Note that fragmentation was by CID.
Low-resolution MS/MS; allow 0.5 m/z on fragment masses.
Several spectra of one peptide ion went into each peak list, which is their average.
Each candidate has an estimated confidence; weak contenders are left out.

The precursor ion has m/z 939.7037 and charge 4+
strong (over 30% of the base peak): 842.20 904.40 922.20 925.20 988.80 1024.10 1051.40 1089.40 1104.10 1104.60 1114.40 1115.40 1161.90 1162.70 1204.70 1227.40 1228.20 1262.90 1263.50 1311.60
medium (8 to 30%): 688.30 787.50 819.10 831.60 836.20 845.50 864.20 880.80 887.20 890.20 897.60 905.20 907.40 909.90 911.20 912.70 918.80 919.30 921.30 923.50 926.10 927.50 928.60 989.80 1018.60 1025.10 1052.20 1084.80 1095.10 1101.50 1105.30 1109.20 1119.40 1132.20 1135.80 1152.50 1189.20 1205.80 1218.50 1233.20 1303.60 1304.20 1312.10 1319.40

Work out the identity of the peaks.
688.30: y7
787.50: y8 +V
1135.80: y11 +GKY
988.80: y18++
1024.10: y19++ +A
1161.90: y21++ +DC(cam)
1227.40: y22++ +M
1262.90: y23++ +A
842.20: y23+++
1319.40: y24++ +L
1051.40: y29+++
1018.60: b10
1303.60: b13 +TLA
1101.50: b11-H2O
1104.10: y20++ or b31+++

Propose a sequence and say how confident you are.
AAGYELGKDITLAMDC(cam)AASEFYKDGKYVLAGEGNK, 0.99

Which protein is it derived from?
Enolase (eno, P0A6P9), residues 232 to 266.

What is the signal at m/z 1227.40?
The peak at m/z 1227.40 is assigned to y22++, which represents the last 22 residues (MDCAASEFYKDGKYVLAGEGNK), charge 2+.